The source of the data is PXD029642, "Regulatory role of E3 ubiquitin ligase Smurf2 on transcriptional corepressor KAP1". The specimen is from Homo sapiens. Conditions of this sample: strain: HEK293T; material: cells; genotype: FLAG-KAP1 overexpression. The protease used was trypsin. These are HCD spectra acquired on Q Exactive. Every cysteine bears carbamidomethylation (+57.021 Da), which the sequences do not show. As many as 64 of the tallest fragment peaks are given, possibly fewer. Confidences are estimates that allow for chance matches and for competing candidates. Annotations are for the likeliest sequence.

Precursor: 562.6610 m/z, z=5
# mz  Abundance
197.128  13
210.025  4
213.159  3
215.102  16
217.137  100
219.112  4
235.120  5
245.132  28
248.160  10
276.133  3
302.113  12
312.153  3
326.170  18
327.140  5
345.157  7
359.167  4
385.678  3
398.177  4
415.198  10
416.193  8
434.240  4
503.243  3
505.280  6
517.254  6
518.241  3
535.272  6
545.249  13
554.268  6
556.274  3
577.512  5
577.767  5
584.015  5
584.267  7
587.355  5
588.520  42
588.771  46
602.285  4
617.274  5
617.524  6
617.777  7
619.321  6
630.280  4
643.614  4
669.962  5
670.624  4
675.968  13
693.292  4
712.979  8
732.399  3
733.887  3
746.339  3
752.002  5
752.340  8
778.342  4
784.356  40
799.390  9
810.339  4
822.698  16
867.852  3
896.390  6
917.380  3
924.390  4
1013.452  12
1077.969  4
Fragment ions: 248.160: y2; 434.240: y3; 505.280: y4; 619.321: y5; 732.399: y6; 517.254: y8²⁺; 896.390: y14²⁺; 643.614: y15³⁺; 1013.452: y16²⁺; 675.968: y16³⁺; 1077.969: y17²⁺; 752.002: y18³⁺; 784.356: y19³⁺; 822.698: y20³⁺; 245.132: b2; 556.274: b5; 693.292: b17³⁺; 602.285: y5-NH3; 217.137: a2; 197.128: int. PV; 213.159: int. IV; 215.102: int. VD; 235.120: int. PH; 276.133: int. FQ; 302.113: int. WD; 312.153: int. VDP; 326.170: int. PVE; 359.167: int. AWT; 415.198: int. WDL; 535.272: int. MKFQ; 752.340: y18³⁺ iso1
Interpretation: MIVDPVEPHGEMKFQWDLNAWTK with a calcium ion in place of two protons (+37.947 Da); the site is not settled
Confidence in the match: 0.90
Taxon: Homo sapiens; Neutral mass: 2808.269 Da